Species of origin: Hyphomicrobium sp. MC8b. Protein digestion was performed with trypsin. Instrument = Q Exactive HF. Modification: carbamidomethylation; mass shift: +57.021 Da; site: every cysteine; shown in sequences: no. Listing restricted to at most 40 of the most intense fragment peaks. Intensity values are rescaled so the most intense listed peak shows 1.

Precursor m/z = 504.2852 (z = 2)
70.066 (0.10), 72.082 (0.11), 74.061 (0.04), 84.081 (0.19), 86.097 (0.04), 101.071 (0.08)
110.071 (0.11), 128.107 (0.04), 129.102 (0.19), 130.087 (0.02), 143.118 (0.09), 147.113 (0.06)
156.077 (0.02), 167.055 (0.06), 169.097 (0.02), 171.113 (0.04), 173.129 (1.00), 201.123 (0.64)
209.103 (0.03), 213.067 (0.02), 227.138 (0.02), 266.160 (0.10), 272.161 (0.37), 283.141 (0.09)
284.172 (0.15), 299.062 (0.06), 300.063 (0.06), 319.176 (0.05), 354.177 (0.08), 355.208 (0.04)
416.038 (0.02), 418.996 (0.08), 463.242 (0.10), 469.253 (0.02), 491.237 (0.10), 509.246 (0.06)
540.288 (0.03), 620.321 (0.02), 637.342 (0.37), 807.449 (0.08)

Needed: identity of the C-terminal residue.
Residue: lysine (K).

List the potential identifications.
TVAVPANAHK (0.99)

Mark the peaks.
{"a2": 173.13, "b2": 201.12, "b3": 272.16, "y6": 637.34, "y1-H2O": 129.10, "imm. K-NH3": 84.08, "y2": 284.17, "imm. V": 72.08, "imm. H": 110.07, "y2-H2O": 266.16, "imm. P": 70.07, "int PANAH": 491.24, "int PAN": 283.14, "int VA-CO": 143.12, "y8": 807.45, "int PANA": 354.18, "y1": 147.11, "y6++": 319.18, "y3": 355.21, "int VA": 171.11, "a1": 74.06, "int AH": 209.10, "y5": 540.29, "y6-NH3": 620.32, "y1-NH3": 130.09, "y4": 469.25, "int PA": 169.10}

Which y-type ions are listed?
y1, y2, y3, y4, y5, y6 and y8.

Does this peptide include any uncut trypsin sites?
Zero.

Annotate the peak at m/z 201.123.
Assignment for m/z 201.123: b2, i.e. the first 2 residues (TV), charge 1+.